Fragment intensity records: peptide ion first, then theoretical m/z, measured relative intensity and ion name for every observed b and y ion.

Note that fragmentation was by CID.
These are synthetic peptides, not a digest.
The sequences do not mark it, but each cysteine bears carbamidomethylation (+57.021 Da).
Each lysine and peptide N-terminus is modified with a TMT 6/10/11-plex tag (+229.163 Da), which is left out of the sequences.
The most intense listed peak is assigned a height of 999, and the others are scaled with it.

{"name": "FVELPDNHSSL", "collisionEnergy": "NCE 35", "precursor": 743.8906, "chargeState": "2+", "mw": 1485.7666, "data": [[377.239,40,"b1"],[441.719,10,"y8^2"],[443.225,80,"y4"],[476.307,50,"b2"],[506.241,10,"y9^2"],[555.775,30,"y10^2"],[557.268,150,"y5"],[591.311,619,"b8^2"],[605.350,260,"b3"],[634.827,999,"b9^2"],[672.295,30,"y6"],[678.343,929,"b10^2"],[718.434,390,"b4"],[769.348,190,"y7"],[815.486,20,"b5"],[882.432,110,"y8"],[930.513,400,"b6"],[1011.474,30,"y9"],[1044.556,330,"b7"],[1110.543,30,"y10"],[1181.615,30,"b8"]]}

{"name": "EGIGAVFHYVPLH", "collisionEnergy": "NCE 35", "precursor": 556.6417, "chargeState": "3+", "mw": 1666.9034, "data": [[269.161,10,"y2"],[366.214,160,"y3"],[383.206,170,"y6^2"],[456.740,120,"y7^2"],[465.282,100,"y4"],[506.274,30,"y8^2"],[520.790,300,"b8^2"],[529.318,130,"b3"],[541.793,100,"y9^2"],[586.340,40,"b4"],[602.322,549,"b9^2"],[628.345,140,"y5"],[651.856,999,"b10^2"],[655.356,20,"y12^2"],[657.377,120,"b5"],[700.382,170,"b11^2"],[756.445,639,"b6"],[765.404,100,"y6"],[903.514,180,"b7"],[912.473,30,"y7"],[1040.573,10,"b8"]]}

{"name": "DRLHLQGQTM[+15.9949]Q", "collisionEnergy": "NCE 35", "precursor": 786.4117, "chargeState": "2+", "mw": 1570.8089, "data": [[294.112,42,"y2"],[345.197,416,"b1"],[395.159,83,"y3"],[432.766,21,"b5^2"],[496.796,166,"b6^2"],[501.298,125,"b2"],[523.218,21,"y4"],[525.306,42,"b7^2"],[580.240,187,"y5"],[589.336,354,"b8^2"],[614.382,125,"b3"],[639.859,437,"b9^2"],[708.298,229,"y6"],[713.377,999,"b10^2"],[751.441,395,"b4"],[821.382,104,"y7"],[864.525,375,"b5"],[958.441,104,"y8"],[992.584,500,"b6"],[1049.605,83,"b7"],[1071.525,42,"y9"],[1177.664,146,"b8"],[1227.626,270,"y10"],[1278.712,83,"b9"]]}

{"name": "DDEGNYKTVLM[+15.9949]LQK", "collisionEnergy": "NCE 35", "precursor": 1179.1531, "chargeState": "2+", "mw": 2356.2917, "data": [[345.197,88,"b1"],[376.276,263,"y1"],[460.224,351,"b2"],[504.334,187,"y2"],[589.267,110,"b3"],[617.418,263,"y3"],[640.830,11,"b7^2"],[646.288,33,"b4"],[760.331,44,"b5"],[764.454,132,"y4"],[797.430,22,"b10^2"],[799.491,22,"y9^2"],[856.513,22,"y10^2"],[870.948,55,"b11^2"],[877.538,274,"y5"],[885.023,198,"y11^2"],[923.394,66,"b6"],[927.490,22,"b12^2"],[949.545,856,"y12^2"],[976.606,88,"y6"],[991.519,296,"b13^2"],[1007.058,999,"y13^2"],[1077.654,230,"y7"],[1280.652,241,"b7"],[1381.700,154,"b8"],[1434.912,99,"y8"],[1480.768,307,"b9"],[1593.852,373,"b10"],[1597.975,55,"y9"],[1712.018,33,"y10"],[1740.888,99,"b11"],[1769.040,132,"y11"],[1853.972,66,"b12"],[1898.082,263,"y12"],[1982.031,176,"b13"]]}

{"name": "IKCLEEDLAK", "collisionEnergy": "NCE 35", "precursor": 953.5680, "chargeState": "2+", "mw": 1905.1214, "data": [[343.254,50,"b1"],[376.276,320,"y1"],[447.313,180,"y2"],[551.838,40,"b5^2"],[560.397,879,"y3"],[616.360,20,"b6^2"],[673.873,380,"b7^2"],[675.424,250,"y4"],[700.512,230,"b2"],[730.415,100,"b8^2"],[765.934,90,"b9^2"],[782.444,340,"y9^2"],[804.466,220,"y5"],[860.543,80,"b3"],[933.509,140,"y6"],[973.627,70,"b4"],[1046.593,110,"y7"],[1102.669,260,"b5"],[1206.624,180,"y8"],[1231.712,200,"b6"],[1346.739,999,"b7"],[1459.823,150,"b8"],[1530.860,190,"b9"],[1563.882,110,"y9"]]}